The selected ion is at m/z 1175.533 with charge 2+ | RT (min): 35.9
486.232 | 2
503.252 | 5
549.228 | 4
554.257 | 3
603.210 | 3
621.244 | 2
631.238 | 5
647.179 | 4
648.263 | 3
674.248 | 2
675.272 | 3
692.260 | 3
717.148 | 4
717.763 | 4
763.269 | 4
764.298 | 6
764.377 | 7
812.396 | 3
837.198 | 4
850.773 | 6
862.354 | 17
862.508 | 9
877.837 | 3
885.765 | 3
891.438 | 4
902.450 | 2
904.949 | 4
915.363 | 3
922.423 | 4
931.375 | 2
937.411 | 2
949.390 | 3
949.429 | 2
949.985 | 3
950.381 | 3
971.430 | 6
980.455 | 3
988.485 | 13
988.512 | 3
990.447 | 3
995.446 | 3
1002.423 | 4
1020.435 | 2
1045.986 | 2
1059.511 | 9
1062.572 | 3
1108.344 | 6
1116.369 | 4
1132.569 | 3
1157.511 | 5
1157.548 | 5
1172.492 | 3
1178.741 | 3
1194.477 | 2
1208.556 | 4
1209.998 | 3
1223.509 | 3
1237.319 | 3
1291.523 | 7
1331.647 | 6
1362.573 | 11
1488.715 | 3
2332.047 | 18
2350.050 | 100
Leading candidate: DFGGEDAAVSAAEAAPQPYNDVR - 90%
Modifications: none; Calculated monoisotopic mass: 2349.0509 Da; Explained intensity: 50%; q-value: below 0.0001; Protein's organism: Caulobacter vibrioides; Neutral mass: 2349.051 Da; Order not fixed by the main ion series: D1-A7, A8-V9, A12-A14, Q17-Y19, N20-R23
Ions assigned:
ion	m/z
precursor+	2350.050
b9+	862.354
y8+	988.485
b15+	1362.573
y9+	1059.511
b14+	1291.523
y4+	503.252
y7+	891.438
b11-H2O+	1002.423
b6-H2O+	603.210
b7+	692.260
y14+	1488.715
b10+	949.390
b10-H2O+	931.375
b7-H2O+	674.248
y4-NH3+	486.232
b11+	1020.435

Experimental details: organism=Caulobacter vibrioides NA1000. Experimental condition: strain: NA1000; medium: PYE. Cleaved with trypsin. Mass spectrometer used: timsTOF Pro.